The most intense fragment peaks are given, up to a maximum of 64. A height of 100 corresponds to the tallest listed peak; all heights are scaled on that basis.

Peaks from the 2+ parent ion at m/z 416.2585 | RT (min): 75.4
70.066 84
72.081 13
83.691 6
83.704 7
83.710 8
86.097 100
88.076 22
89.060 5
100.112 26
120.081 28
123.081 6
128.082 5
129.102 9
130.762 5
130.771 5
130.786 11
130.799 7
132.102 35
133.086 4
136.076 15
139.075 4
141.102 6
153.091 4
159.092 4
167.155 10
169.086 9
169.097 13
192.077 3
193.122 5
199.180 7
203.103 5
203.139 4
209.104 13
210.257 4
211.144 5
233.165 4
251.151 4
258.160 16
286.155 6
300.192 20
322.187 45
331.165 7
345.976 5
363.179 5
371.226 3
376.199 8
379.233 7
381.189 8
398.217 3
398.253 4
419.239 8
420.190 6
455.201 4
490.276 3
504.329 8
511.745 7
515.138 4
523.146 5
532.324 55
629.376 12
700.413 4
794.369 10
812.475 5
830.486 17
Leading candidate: AHLPLPAL (confidence 99%)
Chemical formula: C40H66N10O9; Error: +1.2 ppm; Explained intensity: 54%; Cleavages seen: 6 of 7; Protein match: 1-phosphatidylinositol 4,5-bisphosphate phosphodiesterase eta-1 (PLCH1, Q4KWH8); Residues: 1477-1484; Measured neutral mass: 830.502 Da; Order not shown by the fragments: A1-H2
Matched peaks: y1+ 132.102; y2+ 203.139; y3+ 300.192; b2+ 209.104; b3+ 322.187; b4+ 419.239; b5+ 532.324; b6+ 629.376; b7+ 700.413; a5+ 504.329; int PA-CO 141.102; int PA 169.097; int LP 211.144; int HL 251.151; int PLPA 379.233; immonium P 70.066; immonium L/I 86.097

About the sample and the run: Species of origin: Homo sapiens. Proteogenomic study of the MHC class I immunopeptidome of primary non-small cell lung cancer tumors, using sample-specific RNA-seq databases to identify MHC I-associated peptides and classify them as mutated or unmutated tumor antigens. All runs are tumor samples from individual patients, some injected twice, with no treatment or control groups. Recorded for this sample: material: lung tumor tissue; clinical group: non-small cell lung carcinoma; extract: MHC class I immunoprecipitation (W6/32), eluted peptides. The workflow contained no protease digestion step. Run on orbitrap.